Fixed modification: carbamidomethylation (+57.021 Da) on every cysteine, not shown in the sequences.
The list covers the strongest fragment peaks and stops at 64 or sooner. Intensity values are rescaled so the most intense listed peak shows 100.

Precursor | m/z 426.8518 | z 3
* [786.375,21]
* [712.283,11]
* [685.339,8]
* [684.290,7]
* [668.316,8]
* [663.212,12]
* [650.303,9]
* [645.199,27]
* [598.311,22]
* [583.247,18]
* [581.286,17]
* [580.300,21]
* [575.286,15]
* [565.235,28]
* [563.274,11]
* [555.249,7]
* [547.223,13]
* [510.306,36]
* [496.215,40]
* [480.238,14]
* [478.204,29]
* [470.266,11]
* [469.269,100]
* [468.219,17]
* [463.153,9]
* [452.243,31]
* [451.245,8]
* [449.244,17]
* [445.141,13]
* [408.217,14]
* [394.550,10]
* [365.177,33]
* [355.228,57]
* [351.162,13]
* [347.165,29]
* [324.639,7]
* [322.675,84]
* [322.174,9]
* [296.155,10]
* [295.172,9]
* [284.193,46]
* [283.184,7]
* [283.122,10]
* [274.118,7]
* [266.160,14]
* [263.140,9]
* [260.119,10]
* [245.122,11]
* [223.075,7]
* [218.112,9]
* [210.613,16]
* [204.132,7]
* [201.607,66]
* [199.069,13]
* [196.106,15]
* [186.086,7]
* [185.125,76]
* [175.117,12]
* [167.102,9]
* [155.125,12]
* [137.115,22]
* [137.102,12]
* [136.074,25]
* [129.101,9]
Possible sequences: {"ER[+10.0083]S[+79.9663]MSENAVR[+10.0083]": "99%"}
Modified residues: a heavy SILAC label on R2, phosphorylation on S3 and a heavy SILAC label on R10; Calculated monoisotopic mass: 1277.5338 Da; Share of listed intensity explained: 43%; Backbone bonds with an ion: 8 of 9; Order not shown by the fragments: E1-R2
What each peak is: {"y1": 185.13, "internal NA": 186.09, "b3-H2O^2": 223.08, "y2": 284.19, "b2": 296.16, "y3": 355.23, "b3-H3PO4": 365.18, "b3-H2O": 445.14, "y4-NH3": 452.24, "b3": 463.15, "y4": 469.27, "y4 13C": 470.27, "b4-H3PO4": 496.22, "y5-H2O": 580.30, "y5-NH3": 581.29, "b5-H3PO4": 583.25, "y5": 598.31, "b5-H2O": 663.21, "y6-NH3": 668.32, "y6": 685.34, "b6-H3PO4": 712.28}

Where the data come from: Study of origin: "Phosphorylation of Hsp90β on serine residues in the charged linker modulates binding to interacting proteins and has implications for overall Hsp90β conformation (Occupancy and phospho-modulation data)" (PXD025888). Origin (species): Homo sapiens. What were the spectra measured on? Orbitrap Fusion.